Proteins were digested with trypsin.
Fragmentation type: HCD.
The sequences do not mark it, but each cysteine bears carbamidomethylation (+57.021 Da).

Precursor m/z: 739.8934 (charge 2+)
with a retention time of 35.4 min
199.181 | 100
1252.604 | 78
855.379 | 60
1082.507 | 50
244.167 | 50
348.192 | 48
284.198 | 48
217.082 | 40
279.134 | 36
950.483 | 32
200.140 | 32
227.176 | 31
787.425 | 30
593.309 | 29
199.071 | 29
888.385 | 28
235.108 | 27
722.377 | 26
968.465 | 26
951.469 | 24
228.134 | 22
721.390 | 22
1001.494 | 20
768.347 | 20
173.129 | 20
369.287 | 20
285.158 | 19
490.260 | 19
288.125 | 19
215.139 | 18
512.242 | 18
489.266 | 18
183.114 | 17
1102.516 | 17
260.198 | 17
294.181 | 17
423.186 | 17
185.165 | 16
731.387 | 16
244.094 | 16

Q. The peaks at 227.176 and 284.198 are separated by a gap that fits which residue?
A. Spacing 57.022 -> glycine (G), residue mass 57.021.

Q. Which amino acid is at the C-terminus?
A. Lysine, symbol K.

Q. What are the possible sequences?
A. LIGINLSYDDLDK (0.99)

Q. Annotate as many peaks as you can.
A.
199.181: a2
227.176: b2
284.198: b3
285.158: int GIN
490.260: y4
731.387: p-NH3++
768.347: y6
855.379: y7
968.465: y8
1082.507: y9
1252.604: y11

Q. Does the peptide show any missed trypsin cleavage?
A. No.

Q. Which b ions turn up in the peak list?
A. b2 and b3.

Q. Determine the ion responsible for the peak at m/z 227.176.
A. Assignment for m/z 227.176: b2, i.e. the first 2 residues (LI), charge 1+.